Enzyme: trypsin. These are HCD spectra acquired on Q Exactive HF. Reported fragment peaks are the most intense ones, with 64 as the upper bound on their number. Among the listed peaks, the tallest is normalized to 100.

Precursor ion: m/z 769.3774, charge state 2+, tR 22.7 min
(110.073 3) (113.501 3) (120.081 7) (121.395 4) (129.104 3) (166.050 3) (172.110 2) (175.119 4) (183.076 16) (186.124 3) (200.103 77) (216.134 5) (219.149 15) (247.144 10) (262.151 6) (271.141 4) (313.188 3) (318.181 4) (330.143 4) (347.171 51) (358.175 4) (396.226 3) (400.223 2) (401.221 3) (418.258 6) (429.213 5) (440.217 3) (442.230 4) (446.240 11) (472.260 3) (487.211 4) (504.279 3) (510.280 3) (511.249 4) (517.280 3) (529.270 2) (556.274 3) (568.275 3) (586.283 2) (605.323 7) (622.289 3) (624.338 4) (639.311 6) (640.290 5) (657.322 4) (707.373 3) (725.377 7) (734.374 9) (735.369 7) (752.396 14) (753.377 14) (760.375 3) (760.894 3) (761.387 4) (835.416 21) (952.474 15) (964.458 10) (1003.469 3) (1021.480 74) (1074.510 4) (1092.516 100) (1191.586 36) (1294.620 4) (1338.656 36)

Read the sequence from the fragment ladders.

With a charge of 2+, the precursor at m/z 769.3774 amounts to 1536.740 Da as a neutral molecule.

y series from the C-terminal end, starting value H2O + H+ (19.018):
y1 175.119: +156.101 = R
y2 262.151: +87.032 = S
y4 504.279: +242.128 = a gap, perhaps E + L/I, or K + N
y5 605.323: +101.044 = T
y6 734.374: +129.051 = E
y7 835.416: +101.042 = T
y8 964.458: +129.042 = E
y9 1021.480: +57.022 = G
y10 1092.516: +71.036 = A
y11 1191.586: +99.070 = V
y12 1338.656: +147.070 = F
What is left from the last y ion to MH+: 199.09 = a gap, perhaps A + Q

For the b series, read from the N-terminus and start from a proton (1.007):
b2 200.103: +199.096 = a gap, perhaps A + Q
b3 347.171: +147.068 = F
b4 446.240: +99.069 = V
b5 517.280: +71.040 = A

So far the sequence reads <199.096>FVAGETET<242.128>SR, with masses in place of the unread parts.

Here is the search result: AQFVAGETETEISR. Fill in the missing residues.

199.096 Da is AQ, whose residues add up to 199.096.
242.128 Da is EI, whose residues add up to 242.127.
The peptide's calculated mass is 1536.742 Da.

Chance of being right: 99%
What each peak is: 120.081 -> immonium F; 172.110 -> a2; 175.119 -> y1; 183.076 -> b2-NH3; 200.103 -> b2; 219.149 -> int. FV-CO; 247.144 -> int. FV; 262.151 -> y2; 318.181 -> int. FVA; 330.143 -> b3-NH3; 347.171 -> b3; 429.213 -> b4-NH3; 446.240 -> b4; 504.279 -> y4; 511.249 -> y9^2+; 517.280 -> b5; 605.323 -> y5; 734.374 -> y6; 760.375 -> p-H2O^2+; 835.416 -> y7; 964.458 -> y8; 1003.469 -> y9-H2O; 1021.480 -> y9; 1074.510 -> y10-H2O; 1092.516 -> y10; 1191.586 -> y11; 1338.656 -> y12